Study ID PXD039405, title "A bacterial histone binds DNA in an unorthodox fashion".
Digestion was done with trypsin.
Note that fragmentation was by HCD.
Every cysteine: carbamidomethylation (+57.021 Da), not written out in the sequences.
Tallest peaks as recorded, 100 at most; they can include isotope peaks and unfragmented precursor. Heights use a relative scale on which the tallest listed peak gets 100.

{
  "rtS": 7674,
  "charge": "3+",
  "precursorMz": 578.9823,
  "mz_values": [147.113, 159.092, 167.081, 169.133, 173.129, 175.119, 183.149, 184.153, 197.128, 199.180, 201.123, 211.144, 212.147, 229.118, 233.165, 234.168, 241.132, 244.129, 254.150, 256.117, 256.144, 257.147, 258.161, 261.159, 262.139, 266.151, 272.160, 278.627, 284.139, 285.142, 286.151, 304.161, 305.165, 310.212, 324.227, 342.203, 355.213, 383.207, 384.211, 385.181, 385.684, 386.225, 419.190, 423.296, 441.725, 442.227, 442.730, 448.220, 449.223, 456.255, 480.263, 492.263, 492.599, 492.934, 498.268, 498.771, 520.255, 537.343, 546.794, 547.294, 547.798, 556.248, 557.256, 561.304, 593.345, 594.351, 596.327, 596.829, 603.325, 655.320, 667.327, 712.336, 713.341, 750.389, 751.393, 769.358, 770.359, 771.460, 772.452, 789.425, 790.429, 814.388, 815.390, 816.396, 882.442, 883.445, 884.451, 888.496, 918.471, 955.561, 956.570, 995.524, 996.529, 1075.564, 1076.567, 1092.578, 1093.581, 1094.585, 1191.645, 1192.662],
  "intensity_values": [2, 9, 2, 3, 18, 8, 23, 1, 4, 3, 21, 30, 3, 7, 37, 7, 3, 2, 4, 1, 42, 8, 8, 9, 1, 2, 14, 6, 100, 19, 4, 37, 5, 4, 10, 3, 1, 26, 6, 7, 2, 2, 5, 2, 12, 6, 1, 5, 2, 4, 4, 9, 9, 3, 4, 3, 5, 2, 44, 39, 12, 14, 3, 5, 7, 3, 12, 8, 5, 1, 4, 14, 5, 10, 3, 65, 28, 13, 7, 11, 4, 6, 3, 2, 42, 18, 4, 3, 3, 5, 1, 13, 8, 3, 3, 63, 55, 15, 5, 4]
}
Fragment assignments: y(1) +R (175.119), y(2) +E (304.161), y(3) +D (419.190), y(4) +H (556.248), y(4)(2+) (278.627), y(5) +V (655.320), y(6) +G (712.336), y(7) +G (769.358), y(7)(2+) (385.181), y(8) +I (882.442), y(8)(2+) (441.725), y(9) +L (995.524), y(9)(2+) (498.268), y(10) +P (1092.578), y(10)(2+) (546.794), y(11) +V (1191.645), y(11)(2+) (596.327), y(13)(3+) +PW (492.263), b(2) +FL (261.159), y(2)-H2O (286.151), a(2) (233.165), int. VP-CO (169.133), int. LP-CO (183.149), int. VP (197.128), int. LP (211.144), int. PW-CO (256.144), int. PW (284.139), int. VPL (310.212), int. PLI (324.227), int. PWV (383.207), int. VPLI (423.296), int. PWVP (480.263), int. PLIGGV (537.343), int. PWVPL (593.345), imm W (159.092), int. LP-CO 13C (184.153), int. LP 13C (212.147), a(2) 13C (234.168), int. PW-CO 13C (257.147), int. PW 13C (285.142), y(2) 13C (305.165), int. PWV 13C (384.211), y(7)(2+) 13C (385.684), y(8)(2+) 13C (442.227), y(8)(2+) 13C2 (442.730), y(13)(3+) 13C (492.599), y(13)(3+) 13C2 (492.934), y(9)(2+) 13C (498.771), y(10)(2+) 13C (547.294), y(10)(2+) 13C2 (547.798), y(4) 13C (557.256), int. PWVPL 13C (594.351), y(11)(2+) 13C (596.829), y(6) 13C (713.341), y(7) 13C (770.359), y(8) 13C (883.445), y(8) 13C2 (884.451), y(9) 13C (996.529), y(10) 13C (1093.581), y(10) 13C2 (1094.585)
Shortlist:
1. FLPWVPLIGGVHDER	secure, 99%
Modifications: none
Elemental formula: C83H123N21O20
Theoretical neutral mass: 1733.9253 Da
Precursor mass error: -0.1 ppm
Backbone bonds with an ion: 12 of 14
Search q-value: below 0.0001
Stretches of unproven order: F1-L2, P3-W4